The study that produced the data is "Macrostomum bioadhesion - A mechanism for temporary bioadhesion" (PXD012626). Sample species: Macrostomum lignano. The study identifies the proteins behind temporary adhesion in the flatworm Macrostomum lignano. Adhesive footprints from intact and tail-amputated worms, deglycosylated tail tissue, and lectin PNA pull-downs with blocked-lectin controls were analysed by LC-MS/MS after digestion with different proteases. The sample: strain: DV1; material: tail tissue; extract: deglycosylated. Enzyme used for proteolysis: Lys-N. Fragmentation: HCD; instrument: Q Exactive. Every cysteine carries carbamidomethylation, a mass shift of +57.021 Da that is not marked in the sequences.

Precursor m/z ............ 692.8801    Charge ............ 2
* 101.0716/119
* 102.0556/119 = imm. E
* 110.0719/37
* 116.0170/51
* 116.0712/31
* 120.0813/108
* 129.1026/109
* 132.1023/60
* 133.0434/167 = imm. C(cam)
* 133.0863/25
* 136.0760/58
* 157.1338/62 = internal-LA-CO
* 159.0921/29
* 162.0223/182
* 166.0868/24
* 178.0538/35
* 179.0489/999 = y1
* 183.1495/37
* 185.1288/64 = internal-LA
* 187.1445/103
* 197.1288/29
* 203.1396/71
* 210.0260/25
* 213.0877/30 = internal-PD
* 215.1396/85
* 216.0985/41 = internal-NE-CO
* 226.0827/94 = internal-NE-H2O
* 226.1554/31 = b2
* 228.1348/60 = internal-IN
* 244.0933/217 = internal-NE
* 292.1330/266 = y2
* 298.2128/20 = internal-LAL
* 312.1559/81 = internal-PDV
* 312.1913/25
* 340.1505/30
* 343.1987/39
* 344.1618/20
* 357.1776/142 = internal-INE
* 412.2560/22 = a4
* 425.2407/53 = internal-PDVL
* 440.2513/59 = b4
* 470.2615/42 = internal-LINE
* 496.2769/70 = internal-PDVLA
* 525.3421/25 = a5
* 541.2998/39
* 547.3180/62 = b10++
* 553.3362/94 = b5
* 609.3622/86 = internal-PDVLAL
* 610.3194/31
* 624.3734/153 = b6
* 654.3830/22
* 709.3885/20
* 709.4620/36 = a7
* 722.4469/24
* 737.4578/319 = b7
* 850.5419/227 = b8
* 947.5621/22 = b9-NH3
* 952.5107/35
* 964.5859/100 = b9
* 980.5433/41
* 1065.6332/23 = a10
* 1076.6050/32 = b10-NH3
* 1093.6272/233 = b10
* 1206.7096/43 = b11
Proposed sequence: KPDVLALINEIC - 0.99
Modifications: only the fixed ones | Termini: one end was not made by the enzyme | Order not shown by the fragments: K1-P2, D3-V4